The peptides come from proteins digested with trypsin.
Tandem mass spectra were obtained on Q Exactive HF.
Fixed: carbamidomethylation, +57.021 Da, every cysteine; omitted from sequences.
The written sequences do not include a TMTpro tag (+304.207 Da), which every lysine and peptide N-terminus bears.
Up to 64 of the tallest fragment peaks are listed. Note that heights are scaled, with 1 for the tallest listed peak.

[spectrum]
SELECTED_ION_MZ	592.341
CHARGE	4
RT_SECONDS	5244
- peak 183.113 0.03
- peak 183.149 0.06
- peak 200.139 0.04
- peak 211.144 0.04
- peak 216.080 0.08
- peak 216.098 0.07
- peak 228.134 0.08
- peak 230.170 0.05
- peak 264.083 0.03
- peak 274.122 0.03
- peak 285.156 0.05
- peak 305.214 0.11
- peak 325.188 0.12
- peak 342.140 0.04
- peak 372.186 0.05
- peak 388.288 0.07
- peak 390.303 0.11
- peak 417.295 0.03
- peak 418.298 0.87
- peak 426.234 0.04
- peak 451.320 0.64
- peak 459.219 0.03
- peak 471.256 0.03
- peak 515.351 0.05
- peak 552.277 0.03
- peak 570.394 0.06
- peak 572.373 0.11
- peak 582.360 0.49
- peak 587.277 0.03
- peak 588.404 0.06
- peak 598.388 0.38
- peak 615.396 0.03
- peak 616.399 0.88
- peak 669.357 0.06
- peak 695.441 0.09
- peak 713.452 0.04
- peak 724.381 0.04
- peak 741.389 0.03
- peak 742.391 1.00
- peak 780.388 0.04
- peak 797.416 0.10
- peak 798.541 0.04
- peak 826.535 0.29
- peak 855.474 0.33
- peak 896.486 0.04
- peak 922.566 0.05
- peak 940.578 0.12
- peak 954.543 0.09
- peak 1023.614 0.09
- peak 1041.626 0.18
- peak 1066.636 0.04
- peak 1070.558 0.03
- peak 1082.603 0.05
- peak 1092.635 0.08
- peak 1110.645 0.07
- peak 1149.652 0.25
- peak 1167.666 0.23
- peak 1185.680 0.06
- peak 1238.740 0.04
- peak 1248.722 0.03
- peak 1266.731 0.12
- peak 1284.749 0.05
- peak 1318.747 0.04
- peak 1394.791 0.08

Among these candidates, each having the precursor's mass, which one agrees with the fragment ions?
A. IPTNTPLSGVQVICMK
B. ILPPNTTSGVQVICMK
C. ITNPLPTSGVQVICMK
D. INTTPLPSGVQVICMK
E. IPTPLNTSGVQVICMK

Candidate E.

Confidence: 0.99
Assignments: 451.320 y1 | 582.360 y2 | 742.391 y3 | 855.474 y4 | 954.543 y5 | 1082.603 y6 | 418.298 b1 | 515.351 b2 | 616.399 b3 | 713.452 b4 | 826.535 b5 | 940.578 b6 | 1041.626 b7 | 1185.680 b9 | 1284.749 b10 | 724.381 y3-H2O | 598.388 b3-H2O | 695.441 b4-H2O | 922.566 b6-H2O | 1023.614 b7-H2O | 1110.645 b8-H2O | 1167.666 b9-H2O | 1266.731 b10-H2O | 1394.791 b11-H2O | 390.303 a1 | 588.404 a3 | 798.541 a5 | 183.149 internal PL-CO | 200.139 internal LN-CO | 211.144 internal PL | 216.098 internal NT | 228.134 internal LN | 274.122 internal IC | 285.156 internal GVQ | 325.188 internal PLN | 372.186 internal SGVQ | 426.234 internal TPLN | 305.214 intact tag